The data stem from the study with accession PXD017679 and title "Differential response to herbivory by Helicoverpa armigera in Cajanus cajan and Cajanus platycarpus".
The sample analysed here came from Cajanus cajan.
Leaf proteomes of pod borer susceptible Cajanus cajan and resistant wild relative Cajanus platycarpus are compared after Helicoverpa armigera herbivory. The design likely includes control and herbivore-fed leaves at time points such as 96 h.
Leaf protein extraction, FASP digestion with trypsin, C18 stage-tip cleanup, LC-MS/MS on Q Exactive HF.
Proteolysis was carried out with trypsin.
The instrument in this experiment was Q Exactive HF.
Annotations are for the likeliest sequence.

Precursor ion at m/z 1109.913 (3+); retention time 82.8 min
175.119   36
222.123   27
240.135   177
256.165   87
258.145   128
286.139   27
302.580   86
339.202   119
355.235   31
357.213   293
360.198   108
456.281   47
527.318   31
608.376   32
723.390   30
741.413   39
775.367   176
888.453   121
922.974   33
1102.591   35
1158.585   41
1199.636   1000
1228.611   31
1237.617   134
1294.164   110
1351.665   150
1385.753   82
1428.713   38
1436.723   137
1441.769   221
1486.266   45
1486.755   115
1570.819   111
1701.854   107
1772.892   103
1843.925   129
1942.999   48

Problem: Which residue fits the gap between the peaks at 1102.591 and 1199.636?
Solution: Peak-to-peak difference 97.045; matches proline (P), residue mass 97.053.

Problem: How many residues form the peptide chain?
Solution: It contains 33 residues.

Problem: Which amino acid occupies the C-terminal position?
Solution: Arginine, symbol R.

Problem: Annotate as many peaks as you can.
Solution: 175.119 y1 | 360.198 y3 | 775.367 y7 | 888.453 y8 | 1102.591 y10 | 1199.636 y11 | 1441.769 y14 | 1570.819 y15 | 1701.854 y16 | 1772.892 y17 | 1843.925 y18 | 1942.999 y19 | 1158.585 y23++ | 1237.617 y25++ | 1294.164 y26++ | 1351.665 y27++ | 1436.723 y29++ | 1486.266 y30++ | 258.145 b2 | 357.213 b3 | 456.281 b4 | 741.413 b7 | 1228.611 y25-H2O++ | 240.135 b2-H2O | 339.202 b3-H2O | 608.376 b6-H2O | 256.165 internal VVG | 286.139 internal GID | 1486.755 y30++ isotope

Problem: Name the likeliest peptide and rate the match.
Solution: {"EKVVGIDLGTTNSAVAAMEGGKPTIITNAEGQR": "99%"}

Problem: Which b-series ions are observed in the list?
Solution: b2, b3, b4 and b7.

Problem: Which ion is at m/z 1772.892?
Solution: Peak m/z 1772.892 -> y17: the last 17 residues (AMEGGKPTIITNAEGQR), charge 1+.

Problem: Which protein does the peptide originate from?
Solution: Stromal 70 kDa heat shock-related protein, chloroplastic (KK1_017786, A0A151T835), residues 51 to 83.